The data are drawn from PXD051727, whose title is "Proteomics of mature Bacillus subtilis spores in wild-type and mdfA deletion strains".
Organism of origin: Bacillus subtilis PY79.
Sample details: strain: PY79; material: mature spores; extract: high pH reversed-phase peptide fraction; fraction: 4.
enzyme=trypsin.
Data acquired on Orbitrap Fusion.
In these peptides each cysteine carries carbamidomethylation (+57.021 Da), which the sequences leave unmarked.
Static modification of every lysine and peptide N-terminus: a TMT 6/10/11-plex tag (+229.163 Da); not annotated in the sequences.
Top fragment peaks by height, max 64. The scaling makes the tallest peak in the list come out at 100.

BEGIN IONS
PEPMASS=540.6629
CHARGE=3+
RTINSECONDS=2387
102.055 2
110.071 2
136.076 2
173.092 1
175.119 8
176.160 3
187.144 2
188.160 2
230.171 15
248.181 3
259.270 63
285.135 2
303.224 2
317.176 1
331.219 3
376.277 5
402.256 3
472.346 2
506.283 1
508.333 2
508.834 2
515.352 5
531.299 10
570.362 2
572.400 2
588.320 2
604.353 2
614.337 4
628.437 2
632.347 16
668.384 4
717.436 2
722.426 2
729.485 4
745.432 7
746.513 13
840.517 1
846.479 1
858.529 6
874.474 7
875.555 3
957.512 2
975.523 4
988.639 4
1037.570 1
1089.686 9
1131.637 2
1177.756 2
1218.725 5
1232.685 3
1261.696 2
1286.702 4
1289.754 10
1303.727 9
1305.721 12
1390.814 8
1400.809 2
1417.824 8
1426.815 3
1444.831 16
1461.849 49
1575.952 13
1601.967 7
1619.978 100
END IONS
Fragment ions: {"y1 +R": 175.119, "y4 +TIK": 746.513, "y5 +E": 875.555, "y6 +I": 988.639, "y7 +T": 1089.686, "y8 +E": 1218.725, "b1 +T": 331.219, "b2 +A": 402.256, "b3 +E": 531.299, "b4 +T": 632.347, "b5 +I": 745.432, "b6 +E": 874.474, "b7 +T": 975.523, "y2-17": 515.352, "y3-17": 628.437, "y4-17": 729.485, "y5-17": 858.529, "b4-18": 614.337, "b7-18": 957.512, "a1": 303.224, "a4": 604.353, "a5": 717.436, "a6": 846.479, "parent": 1619.978, "int TIK": 572.400, "E immonium": 102.055, "cleaved tag": 230.171}
Potential peptides:
- TAETIETIKR, confident
PTMs: only the fixed ones; Share of listed intensity explained: 48%; Bonds covered: 8 of 9; Source protein: Probable ATP-dependent helicase YpvA (ypvA, P50831); Position in protein: 478-487; Measured neutral mass: 1618.967 Da